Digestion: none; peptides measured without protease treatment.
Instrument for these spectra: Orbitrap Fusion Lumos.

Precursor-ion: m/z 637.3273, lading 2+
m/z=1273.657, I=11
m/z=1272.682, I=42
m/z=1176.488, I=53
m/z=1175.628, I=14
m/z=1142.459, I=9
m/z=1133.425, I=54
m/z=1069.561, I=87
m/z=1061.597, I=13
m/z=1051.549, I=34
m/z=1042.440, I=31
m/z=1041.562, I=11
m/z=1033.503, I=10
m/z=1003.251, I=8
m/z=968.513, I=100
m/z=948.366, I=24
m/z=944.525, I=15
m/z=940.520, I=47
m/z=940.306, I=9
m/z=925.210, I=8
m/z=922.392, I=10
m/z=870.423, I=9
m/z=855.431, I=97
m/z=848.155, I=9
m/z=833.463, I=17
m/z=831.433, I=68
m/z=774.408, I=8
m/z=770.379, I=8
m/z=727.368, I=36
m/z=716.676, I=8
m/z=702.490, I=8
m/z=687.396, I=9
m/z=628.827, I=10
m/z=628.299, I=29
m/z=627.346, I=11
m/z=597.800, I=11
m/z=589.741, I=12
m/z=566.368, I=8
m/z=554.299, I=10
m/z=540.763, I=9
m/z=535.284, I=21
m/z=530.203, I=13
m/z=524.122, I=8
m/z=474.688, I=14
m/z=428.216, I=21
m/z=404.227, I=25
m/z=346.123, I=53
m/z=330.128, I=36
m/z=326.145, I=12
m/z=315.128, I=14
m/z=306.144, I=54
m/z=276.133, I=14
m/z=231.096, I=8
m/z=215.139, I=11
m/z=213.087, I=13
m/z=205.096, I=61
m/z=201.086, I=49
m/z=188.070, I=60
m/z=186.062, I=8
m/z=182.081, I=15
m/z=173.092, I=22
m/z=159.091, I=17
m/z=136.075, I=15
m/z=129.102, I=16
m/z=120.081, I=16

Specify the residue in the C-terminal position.
W, that is, tryptophan.

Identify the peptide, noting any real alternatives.
AEELGQELKAW, probability 0.99

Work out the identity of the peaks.
1069.561 [b10+] | 831.433 [y7+] | 205.096 [y1+] | 201.086 [b2+] | 330.128 [b3+] | 1051.549 [b10-H2O+] | 628.299 [b6+] | 404.227 [y3+] | 173.092 [a2+] | 428.216 [internal ELGQ] | 535.284 [b10++] | 159.091 [W immonium] | 944.525 [y8+] | 276.133 [y2+] | 315.128 [internal GQE] | 870.423 [b8+] | 774.408 [y6+]

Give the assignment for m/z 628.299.
At m/z 628.299: b6+, corresponding to the first 6 residues (AEELGQ), charge 1+.